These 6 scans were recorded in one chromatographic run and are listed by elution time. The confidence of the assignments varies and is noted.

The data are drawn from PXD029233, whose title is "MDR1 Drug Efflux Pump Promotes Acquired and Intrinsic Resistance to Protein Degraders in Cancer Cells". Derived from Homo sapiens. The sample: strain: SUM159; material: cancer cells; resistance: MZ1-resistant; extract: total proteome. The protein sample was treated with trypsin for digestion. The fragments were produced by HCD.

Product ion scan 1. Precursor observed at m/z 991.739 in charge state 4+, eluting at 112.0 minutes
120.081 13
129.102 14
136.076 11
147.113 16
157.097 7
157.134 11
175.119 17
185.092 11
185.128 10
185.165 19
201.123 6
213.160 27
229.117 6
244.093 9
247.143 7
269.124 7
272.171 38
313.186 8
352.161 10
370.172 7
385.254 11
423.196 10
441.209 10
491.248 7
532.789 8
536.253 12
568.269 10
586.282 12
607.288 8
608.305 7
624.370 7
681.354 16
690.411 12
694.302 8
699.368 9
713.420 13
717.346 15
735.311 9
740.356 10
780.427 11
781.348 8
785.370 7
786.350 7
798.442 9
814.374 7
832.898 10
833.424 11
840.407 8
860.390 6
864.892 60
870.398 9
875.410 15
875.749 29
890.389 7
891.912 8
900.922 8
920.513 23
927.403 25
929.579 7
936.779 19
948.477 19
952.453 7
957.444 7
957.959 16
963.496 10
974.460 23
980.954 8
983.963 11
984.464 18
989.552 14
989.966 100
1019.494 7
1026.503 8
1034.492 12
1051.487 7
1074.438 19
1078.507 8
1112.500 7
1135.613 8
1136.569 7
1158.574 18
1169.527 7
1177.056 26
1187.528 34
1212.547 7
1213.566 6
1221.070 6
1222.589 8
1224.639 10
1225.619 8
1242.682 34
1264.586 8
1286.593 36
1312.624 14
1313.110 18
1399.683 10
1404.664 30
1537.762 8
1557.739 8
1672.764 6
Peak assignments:
175.119	y1
272.171	y2
385.254	y3
690.411	y6
891.912	y16++
1034.492	y19++
1177.056	y22++
1312.624	y25++
875.410	y25+++
1404.664	y27++
936.779	y27+++
213.160	b2
713.420	b8
624.370	b7-H2O
1135.613	b13-H2O
185.165	a2
269.124	internal PGN
370.172	internal PGNT
441.209	internal PGNTA
875.749	y25+++ 13C
Shortlist:
1. IVVGSSVAPGNTAPSPSSPTSPTSDATTSLEM[Oxidation]NNPHAIPR picked at isotope +3 | moderate, 80%

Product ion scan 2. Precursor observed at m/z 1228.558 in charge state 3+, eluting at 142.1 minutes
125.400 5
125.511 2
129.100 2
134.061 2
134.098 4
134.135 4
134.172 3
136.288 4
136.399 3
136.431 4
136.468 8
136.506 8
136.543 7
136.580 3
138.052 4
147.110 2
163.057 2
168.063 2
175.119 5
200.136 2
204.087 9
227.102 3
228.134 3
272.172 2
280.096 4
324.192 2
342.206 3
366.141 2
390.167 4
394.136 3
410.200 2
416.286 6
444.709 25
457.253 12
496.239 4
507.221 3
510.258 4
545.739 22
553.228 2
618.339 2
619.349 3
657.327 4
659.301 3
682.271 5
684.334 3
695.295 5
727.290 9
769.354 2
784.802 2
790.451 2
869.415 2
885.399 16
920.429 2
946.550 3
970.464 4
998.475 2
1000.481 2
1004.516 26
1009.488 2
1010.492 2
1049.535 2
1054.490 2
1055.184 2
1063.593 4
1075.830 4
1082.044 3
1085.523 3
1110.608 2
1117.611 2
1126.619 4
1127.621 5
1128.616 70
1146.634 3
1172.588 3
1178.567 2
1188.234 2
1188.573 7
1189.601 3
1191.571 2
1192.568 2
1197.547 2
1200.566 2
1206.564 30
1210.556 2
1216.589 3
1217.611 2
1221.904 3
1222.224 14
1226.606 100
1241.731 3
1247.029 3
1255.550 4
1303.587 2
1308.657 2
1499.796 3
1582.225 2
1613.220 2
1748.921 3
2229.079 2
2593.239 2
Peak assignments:
175.119	y1
272.172	y2
457.253	y4
444.709	y7++
545.739	y9++
727.290	y12++
784.802	y13++
1255.550	y21++
228.134	b2
684.334	b6
1172.588	b10
2229.079	b19
1188.573	b20++
1613.220	b27++
695.295	y12-CH4SO++
1247.029	y21-NH3++
200.136	a2
1206.564	parent-CH4SO+++
1221.904	parent-H2O+++
1222.224	parent-NH3+++
Shortlist:
1. NLNDQVLFIDQGNRPLFEDM[Oxidation]TDSDC[Carbamidomethyl]RDNAPR picked at isotope +2 | strong, 90%
Share of listed intensity explained: 26%; Backbone bonds with an ion: 11 of 30; From protein: Interleukin-18 (IL18, Q14116)

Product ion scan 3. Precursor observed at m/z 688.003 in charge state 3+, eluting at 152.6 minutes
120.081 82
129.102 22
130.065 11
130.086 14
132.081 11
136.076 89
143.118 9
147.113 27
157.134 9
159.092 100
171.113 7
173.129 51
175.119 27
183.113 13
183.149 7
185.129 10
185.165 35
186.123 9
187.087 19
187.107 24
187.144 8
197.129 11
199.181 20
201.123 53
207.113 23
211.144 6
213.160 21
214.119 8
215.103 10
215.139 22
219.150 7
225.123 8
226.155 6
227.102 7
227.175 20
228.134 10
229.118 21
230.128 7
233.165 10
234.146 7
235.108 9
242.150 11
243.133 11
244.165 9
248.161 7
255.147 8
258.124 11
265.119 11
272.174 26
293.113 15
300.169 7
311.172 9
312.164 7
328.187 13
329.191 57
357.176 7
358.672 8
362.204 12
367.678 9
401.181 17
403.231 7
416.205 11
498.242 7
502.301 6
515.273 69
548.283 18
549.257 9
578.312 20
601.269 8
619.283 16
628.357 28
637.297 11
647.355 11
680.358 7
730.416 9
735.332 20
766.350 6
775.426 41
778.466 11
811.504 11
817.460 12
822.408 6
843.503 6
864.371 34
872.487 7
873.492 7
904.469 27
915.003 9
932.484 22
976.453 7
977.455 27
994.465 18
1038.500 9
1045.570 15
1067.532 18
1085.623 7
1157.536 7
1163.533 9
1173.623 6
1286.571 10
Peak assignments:
175.119	y1
272.174	y2
329.191	y3
515.273	y4
628.357	y5
775.426	y6
904.469	y7
1067.532	y8
229.118	b2
637.297	b6
367.678	b7++
416.205	b8++
994.465	b9
1157.536	b10
1286.571	b11
255.147	y2-NH3
312.164	y3-NH3
498.242	y4-NH3
619.283	b6-H2O
358.672	b7-H2O++
976.453	b9-H2O
201.123	a2
197.129	internal VP
265.119	internal YE-CO
293.113	internal YE
300.169	internal LW
120.081	F immonium
136.076	Y immonium
159.092	W immonium
977.455	b9-H2O 13C
Shortlist:
1. EVPHSSPPYYEFLWGPR picked at isotope +1 | very strong, 99%
Share of listed intensity explained: 48%; Backbone bonds with an ion: 12 of 16; From protein: Melanoma-associated antigen C2 (MAGEC2, Q9UBF1)

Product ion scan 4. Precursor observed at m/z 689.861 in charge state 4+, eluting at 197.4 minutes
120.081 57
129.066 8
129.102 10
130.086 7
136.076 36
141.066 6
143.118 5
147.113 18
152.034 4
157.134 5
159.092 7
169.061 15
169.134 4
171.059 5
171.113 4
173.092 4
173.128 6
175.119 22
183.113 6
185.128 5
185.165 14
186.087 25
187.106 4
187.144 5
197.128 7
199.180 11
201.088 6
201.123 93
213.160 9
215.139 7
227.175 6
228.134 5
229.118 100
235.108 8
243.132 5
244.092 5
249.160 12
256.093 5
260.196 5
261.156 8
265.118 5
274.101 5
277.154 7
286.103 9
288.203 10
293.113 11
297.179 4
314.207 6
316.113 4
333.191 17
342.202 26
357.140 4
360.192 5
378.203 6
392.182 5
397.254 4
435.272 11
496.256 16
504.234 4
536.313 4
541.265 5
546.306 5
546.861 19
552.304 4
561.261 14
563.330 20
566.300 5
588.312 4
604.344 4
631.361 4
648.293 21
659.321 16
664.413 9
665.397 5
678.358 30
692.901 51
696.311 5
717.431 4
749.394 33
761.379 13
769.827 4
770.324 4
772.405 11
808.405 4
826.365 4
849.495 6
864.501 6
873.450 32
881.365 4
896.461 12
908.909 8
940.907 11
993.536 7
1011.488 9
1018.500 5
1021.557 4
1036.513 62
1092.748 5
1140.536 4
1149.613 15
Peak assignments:
147.113	y1
260.196	y2
397.254	y3
664.413	y6
849.495	y8
692.901	y13++
881.365	b8
129.102	y1-H2O
130.086	y1-NH3
120.081	F immonium
136.076	Y immonium
Shortlist:
1. DM[Oxidation]ETIGFAVYEVPPELVGQPAVHLK picked at isotope +1 | weak, 45%

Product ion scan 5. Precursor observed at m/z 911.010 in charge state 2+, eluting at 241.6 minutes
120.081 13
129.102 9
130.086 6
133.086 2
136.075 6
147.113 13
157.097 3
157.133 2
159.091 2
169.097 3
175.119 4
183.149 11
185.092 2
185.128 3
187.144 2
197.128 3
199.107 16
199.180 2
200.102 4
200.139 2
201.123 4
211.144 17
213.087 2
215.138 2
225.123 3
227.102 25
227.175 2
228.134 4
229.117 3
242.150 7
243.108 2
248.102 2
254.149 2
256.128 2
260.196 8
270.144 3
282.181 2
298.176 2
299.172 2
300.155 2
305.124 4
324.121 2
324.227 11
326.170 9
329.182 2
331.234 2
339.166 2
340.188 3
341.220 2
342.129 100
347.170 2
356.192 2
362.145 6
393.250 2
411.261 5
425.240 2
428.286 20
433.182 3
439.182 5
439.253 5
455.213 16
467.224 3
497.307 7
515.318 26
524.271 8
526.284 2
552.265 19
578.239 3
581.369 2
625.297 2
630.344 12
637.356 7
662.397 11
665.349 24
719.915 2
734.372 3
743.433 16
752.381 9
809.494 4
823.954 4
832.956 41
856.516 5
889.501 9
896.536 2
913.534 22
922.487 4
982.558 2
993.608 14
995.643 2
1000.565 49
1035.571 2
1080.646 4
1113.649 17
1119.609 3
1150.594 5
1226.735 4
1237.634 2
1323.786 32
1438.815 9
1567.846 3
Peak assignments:
147.113	y1
260.196	y2
331.234	y3
428.286	y4
515.318	y5
630.344	y6
743.433	y7
856.516	y8
913.534	y9
1000.565	y10
1113.649	y11
1226.735	y12
1323.786	y13
662.397	y13++
1438.815	y14
719.915	y14++
1567.846	y15
832.956	y16++
157.097	b1
254.149	b2
130.086	y1-NH3
411.261	y4-NH3
497.307	y5-H2O
982.558	y10-H2O
823.954	y16-H2O++
129.102	a1
157.133	internal AL-CO
169.097	internal PA
183.149	internal PL-CO
185.092	internal SP
185.128	internal AL
199.107	internal PE-CO
199.180	internal LL-CO
201.123	internal LS
211.144	internal PL
213.087	internal DP
227.102	internal PE
227.175	internal LL
229.117	internal LD
256.128	internal SPA
282.181	internal PAL
324.121	internal PED-H2O
324.227	internal PLL
326.170	internal DPL
342.129	internal PED
439.182	internal PEDP
439.253	internal DPLL
455.213	internal EDPL
552.265	internal PEDPL
581.369	internal PLLSGL
665.349	internal PEDPLL
Shortlist:
1. [Carbamyl]-LPEDPLLSGLLDSPALK | strong, 85%
Share of listed intensity explained: 77%; Backbone bonds with an ion: 16 of 16; From protein: Fatty acid synthase (FASN, P49327)

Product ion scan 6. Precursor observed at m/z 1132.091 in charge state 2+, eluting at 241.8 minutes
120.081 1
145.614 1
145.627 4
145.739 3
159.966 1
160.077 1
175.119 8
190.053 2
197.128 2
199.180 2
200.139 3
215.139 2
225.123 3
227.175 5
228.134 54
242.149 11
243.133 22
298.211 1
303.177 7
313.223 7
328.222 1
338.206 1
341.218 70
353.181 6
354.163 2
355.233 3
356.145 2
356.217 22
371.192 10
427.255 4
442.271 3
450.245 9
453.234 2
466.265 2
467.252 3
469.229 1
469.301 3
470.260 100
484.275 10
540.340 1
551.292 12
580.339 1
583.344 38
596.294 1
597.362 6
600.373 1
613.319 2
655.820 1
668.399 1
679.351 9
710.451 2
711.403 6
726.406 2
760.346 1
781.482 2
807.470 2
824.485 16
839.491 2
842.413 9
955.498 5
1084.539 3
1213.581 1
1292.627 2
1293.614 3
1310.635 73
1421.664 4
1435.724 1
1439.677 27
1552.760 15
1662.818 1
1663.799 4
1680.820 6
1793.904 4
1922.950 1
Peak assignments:
175.119	y1
303.177	y2
450.245	y3
551.292	y4
679.351	y5
842.413	y6
955.498	y7
1084.539	y8
1213.581	y9
1310.635	y10
655.820	y10++
1439.677	y11
1552.760	y12
1680.820	y13
1793.904	y14
1922.950	y15
228.134	b2
341.218	b3
470.260	b4
583.344	b5
711.403	b6
824.485	b7
1292.627	y10-H2O
1293.614	y10-NH3
1421.664	y11-H2O
1662.818	y13-H2O
1663.799	y13-NH3
200.139	a2
313.223	a3
199.180	internal LL-CO
215.139	internal LE-CO
225.123	internal LE-H2O
227.175	internal LL
242.149	internal LQ
243.133	internal LE
338.206	internal LLE-H2O
353.181	internal ELQ-H2O
355.233	internal LQL
356.145	internal EPE
356.217	internal LLE
371.192	internal ELQ
469.229	internal LEPE
469.301	internal LLEL
484.275	internal LELQ
760.346	internal PEELYQ
120.081	F immonium
Shortlist:
1. [Carbamyl]-ALLELQLEPEELYQTFQR | strong, 90%
Share of listed intensity explained: 91%; Backbone bonds with an ion: 16 of 17; From protein: Elongation factor 2 (EEF2, P13639)